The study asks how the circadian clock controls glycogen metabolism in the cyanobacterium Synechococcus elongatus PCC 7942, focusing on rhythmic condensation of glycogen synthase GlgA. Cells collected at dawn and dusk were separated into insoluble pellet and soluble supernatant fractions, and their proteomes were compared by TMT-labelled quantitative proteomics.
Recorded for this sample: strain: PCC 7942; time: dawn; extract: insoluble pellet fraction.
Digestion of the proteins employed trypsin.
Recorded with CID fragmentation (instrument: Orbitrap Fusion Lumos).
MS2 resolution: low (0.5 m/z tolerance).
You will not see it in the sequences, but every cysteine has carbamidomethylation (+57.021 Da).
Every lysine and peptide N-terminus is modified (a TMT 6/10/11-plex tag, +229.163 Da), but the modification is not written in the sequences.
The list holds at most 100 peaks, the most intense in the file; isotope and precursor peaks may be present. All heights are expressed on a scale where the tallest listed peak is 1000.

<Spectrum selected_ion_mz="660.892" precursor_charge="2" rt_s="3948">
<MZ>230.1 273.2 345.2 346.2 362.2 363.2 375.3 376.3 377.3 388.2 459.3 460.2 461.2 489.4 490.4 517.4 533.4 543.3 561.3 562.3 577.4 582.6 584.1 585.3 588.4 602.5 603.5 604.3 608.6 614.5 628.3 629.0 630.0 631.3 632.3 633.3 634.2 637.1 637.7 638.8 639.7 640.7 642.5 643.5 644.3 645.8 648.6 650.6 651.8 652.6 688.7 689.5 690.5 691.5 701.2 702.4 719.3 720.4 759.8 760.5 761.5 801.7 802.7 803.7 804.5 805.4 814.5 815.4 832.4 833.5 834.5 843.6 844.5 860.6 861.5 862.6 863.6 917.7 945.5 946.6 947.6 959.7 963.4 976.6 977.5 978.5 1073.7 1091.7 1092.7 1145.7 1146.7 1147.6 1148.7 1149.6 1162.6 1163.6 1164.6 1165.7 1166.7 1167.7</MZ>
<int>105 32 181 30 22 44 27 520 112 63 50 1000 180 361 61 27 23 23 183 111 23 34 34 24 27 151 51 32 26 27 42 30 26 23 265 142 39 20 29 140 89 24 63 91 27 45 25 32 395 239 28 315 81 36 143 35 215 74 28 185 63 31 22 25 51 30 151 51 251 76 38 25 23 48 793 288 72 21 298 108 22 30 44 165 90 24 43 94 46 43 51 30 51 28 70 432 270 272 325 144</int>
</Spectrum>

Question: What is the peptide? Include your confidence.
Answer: DDTASILK, confident

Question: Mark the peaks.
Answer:
- y1, 376.3
- y2, 489.4
- y3, 602.5
- y4, 689.5
- y5, 760.5
- y6, 861.5
- y7, 976.6
- b1, 345.2
- b2, 460.2
- b3, 561.3
- b4, 632.3
- b5, 719.3
- b6, 832.4
- b7, 945.5
- y6-H2O, 843.6
- b3-H2O, 543.3
- b5-H2O, 701.2
- b6-H2O, 814.5
- a3, 533.4
- parent-H2O++, 651.8
- y1 iso1, 377.3
- b2 iso1, 461.2
- y2 iso1, 490.4
- y3 iso1, 603.5
- b4 iso1, 633.3
- y4 iso1, 690.5
- b5-H2O iso1, 702.4
- b5 iso1, 720.4
- y5 iso1, 761.5
- b6-H2O iso1, 815.4
- b6 iso1, 833.5
- y6 iso1, 862.6
- b7 iso1, 946.6
- y7 iso1, 977.5

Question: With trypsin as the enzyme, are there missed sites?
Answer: Zero missed sites.